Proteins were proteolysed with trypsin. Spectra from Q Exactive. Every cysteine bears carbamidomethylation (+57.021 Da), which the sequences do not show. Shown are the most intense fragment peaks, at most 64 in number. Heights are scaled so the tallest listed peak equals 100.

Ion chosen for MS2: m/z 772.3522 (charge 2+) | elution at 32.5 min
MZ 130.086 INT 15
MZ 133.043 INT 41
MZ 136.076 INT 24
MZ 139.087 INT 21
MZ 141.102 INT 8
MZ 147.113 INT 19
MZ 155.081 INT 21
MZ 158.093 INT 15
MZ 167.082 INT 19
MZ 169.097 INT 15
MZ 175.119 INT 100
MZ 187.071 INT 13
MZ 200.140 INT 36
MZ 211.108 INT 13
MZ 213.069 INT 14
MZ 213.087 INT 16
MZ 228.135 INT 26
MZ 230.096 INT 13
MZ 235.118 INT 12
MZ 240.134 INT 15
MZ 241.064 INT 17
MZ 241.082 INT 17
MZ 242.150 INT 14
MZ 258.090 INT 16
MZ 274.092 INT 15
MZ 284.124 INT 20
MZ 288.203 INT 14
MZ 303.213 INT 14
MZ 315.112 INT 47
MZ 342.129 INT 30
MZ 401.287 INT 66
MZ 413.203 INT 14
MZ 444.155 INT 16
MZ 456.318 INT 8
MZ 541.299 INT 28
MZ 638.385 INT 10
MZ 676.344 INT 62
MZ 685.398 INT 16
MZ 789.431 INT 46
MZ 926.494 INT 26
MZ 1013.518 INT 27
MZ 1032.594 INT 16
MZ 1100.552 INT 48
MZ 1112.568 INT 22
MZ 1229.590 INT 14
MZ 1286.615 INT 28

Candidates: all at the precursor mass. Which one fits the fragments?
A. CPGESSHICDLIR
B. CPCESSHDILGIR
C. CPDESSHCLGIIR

Candidate A: CPGESSHICDLIR. In terms of matched b and y ions, the counts are 13 for A, 4 for B and 5 for C.

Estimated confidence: 99%
Fragment matches:
175.119,y1+
288.203,y2+
401.287,y3+
676.344,y5+
789.431,y6+
926.494,y7+
1013.518,y8+
1100.552,y9+
1229.590,y10+
1286.615,y11+
258.090,b2+
315.112,b3+
444.155,b4+
158.093,y1-NH3+
133.043,a1+
230.096,a2+
155.081,PG internal
187.071,GE internal
284.124,PGE internal